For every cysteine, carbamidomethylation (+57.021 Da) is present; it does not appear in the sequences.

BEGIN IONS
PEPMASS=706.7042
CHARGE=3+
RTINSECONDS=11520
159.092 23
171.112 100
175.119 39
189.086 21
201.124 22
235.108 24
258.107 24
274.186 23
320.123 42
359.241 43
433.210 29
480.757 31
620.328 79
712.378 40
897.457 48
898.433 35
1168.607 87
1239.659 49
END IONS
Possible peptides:
  LGFDLGYIASALNAHTDIAR (90%)
Modified residues: none | Chemical formula: C95H148N26O29 | Calculated monoisotopic mass: 2117.0906 Da | Share of listed intensity explained: 73% | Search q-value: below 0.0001 | Protein: NAD-specific glutamate dehydrogenase (gdhB, Q9HZE0) | Residues: 680-699 | Precursor neutral mass: 2117.091 Da | Order not shown by the fragments: L1-G2, F3-D4, L5-I8, S10-L12, N13-A14, H15-D17, I18-A19
Annotated peaks: 171.11 b2, 175.12 y1, 320.12 int(GFD), 359.24 y3, 433.21 b4, 620.33 y12 2+, 712.38 y6, 897.46 y8, 1168.61 y11, 1239.66 y12

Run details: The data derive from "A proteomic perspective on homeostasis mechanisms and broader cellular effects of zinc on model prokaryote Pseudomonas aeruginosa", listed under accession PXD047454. In terms of species, the sample is from Pseudomonas aeruginosa PAO1. Experimental condition: material: cells; medium: M9 minimal medium; time: 16 h (mid-log phase). The protease here was trypsin. Mass spectrometer: Q Exactive.